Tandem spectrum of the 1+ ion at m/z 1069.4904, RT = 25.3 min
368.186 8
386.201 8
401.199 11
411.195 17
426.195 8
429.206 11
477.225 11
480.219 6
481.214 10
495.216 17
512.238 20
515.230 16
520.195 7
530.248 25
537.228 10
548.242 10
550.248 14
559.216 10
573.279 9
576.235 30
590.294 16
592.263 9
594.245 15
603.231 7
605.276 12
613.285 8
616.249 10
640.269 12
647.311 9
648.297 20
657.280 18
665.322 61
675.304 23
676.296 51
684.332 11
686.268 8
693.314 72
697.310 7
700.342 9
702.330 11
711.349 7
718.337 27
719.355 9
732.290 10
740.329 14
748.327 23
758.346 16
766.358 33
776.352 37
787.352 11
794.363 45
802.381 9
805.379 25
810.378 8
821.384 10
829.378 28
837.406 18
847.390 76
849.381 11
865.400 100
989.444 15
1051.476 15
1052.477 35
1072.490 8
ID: YTSQGGVTAW (prob. 99%)
PTMs: none
Precursor error: -4.2 ppm
Bonds covered: 8 of 9
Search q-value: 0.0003
Protein: Sodium- and chloride-dependent GABA transporter 2 (SLC6A13, Q9NSD5)
What each peak is:
  590.294 y6
  718.337 y7 +Q
  805.379 y8 +S
  537.228 b5
  594.245 b6 +G
  693.314 b7 +V
  794.363 b8 +T
  865.400 b9 +A
  700.342 y7-H2O
  520.195 b5-NH3
  576.235 b6-H2O
  675.304 b7-H2O
  676.296 b7-NH3
  776.352 b8-H2O
  847.390 b9-H2O
  665.322 a7
  766.358 a8
  837.406 a9
  1051.476 precursor-H2O
  1052.477 precursor-NH3

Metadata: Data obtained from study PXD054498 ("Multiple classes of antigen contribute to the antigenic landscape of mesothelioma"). The sample was taken from Homo sapiens. Conditions of this sample: material: pleural effusion cells; clinical group: epithelioid malignant pleural mesothelioma; extract: HLA class I peptides (W6/32 immunoprecipitation). Protease digestion: not performed. MS instrument: Bruker Daltonics timsTOF series.